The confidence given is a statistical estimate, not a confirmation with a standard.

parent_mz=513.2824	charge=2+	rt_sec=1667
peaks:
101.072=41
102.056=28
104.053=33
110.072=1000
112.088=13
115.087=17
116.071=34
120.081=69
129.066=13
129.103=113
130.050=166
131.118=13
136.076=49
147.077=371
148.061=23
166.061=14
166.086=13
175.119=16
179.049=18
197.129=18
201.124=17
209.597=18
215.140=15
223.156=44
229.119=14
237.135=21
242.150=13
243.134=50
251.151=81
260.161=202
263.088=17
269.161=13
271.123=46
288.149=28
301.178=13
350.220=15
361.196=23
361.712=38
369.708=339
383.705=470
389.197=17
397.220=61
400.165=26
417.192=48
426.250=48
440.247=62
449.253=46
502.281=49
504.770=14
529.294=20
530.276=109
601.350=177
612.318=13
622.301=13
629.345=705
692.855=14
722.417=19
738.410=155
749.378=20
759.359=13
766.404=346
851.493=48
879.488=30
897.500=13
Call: MREIVHIQ, probability 50% / MREIVHLQ, probability 50%
Observed mass: 1024.550 Da
Labelled peaks for the leading candidate:
101.072  immonium Q
102.056  immonium E
104.053  immonium M
110.072  immonium H
112.088  immonium R-NH3
129.066  y1-H2O
130.050  y1-NH3
147.077  y1
223.156  int HI-CO
237.135  int VH
242.150  y2-H2O
243.134  y2-NH3
251.151  int HI
260.161  y2
271.123  b2-NH3
288.149  b2
350.220  int IVH
361.196  y6-NH3++
369.708  y6++
383.705  b6++
389.197  a3
397.220  y3
400.165  b3-NH3
417.192  b3
440.247  b7++
502.281  a4
504.770  precursor-NH3++
530.276  b4
601.350  a5
612.318  b5-NH3
629.345  b5
738.410  y6
749.378  b6-NH3
766.404  b6
851.493  a7
879.488  b7

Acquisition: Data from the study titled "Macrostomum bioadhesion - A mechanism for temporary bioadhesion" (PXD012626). The sample derives from Macrostomum lignano. Footprint, tail tissue or PNA pull-down proteins reduced (DTT), alkylated (iodoacetamide), digested with trypsin, chymotrypsin, V8, LysC or LysN, ZipTip C18 cleanup; nano-HPLC C18 column coupled to Q Exactive. The sample: strain: DV1; material: tail tissue; extract: deglycosylated. The sample was digested using Lys-N. The instrument in this experiment was Q Exactive; ions were fragmented by HCD.